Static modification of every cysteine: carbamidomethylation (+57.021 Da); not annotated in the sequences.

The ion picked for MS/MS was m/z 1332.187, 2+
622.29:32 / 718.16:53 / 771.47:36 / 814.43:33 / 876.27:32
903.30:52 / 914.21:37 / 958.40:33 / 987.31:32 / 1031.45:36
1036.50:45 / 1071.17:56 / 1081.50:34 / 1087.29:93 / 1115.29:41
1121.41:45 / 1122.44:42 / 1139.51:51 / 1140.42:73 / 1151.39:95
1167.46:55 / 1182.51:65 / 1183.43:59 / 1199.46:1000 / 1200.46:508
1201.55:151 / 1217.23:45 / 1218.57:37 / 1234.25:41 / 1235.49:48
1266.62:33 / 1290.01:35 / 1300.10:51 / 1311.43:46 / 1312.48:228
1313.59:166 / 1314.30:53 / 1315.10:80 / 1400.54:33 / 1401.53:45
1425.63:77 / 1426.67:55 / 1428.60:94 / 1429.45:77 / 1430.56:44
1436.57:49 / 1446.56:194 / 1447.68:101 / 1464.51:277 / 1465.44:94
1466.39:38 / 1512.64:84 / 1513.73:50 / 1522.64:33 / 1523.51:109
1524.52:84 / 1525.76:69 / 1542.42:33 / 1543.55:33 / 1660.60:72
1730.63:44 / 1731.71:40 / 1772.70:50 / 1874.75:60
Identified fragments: y6 (718.16), y8 +NA (903.30), y9 +Q (1031.45), y11 +PA (1199.46), y12 +L (1312.48), y13 +L (1425.63), y14 +S (1512.64), b12 (1151.39), b15 +SLL (1464.51), y11-NH3 (1182.51), b11-NH3 (987.31), b15-H2O (1446.56), a15 (1436.57), y11-NH3+i (1183.43), y11+i (1200.46), y12+i (1313.59), y13+i (1426.67), b15-H2O+i (1447.68), b15+i (1465.44), y14+i (1513.73)
Peptide matches:
1. VVGLDM[+15.9949]GTGSAFSLLPAQNATGNWIK | highly likely, 90%
Monoisotopic mass: 2662.3425 Da
From protein: Multidrug export protein EmrA (emrA, P27303)
Position in protein: 289-314
Protein's organism: Escherichia coli
Precursor neutral mass: 2662.359 Da
Order not fixed by the main ion series: V1-F12, P16-A17, N19-A20, T21-K26

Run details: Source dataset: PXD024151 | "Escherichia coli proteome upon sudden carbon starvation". The material is from Escherichia coli. The sample: material: cells. Protein cleavage by trypsin. Fragmentation by CID; spectra measured on LTQ Orbitrap Elite. Fragments were measured at unit resolution, so match them within 0.5 m/z.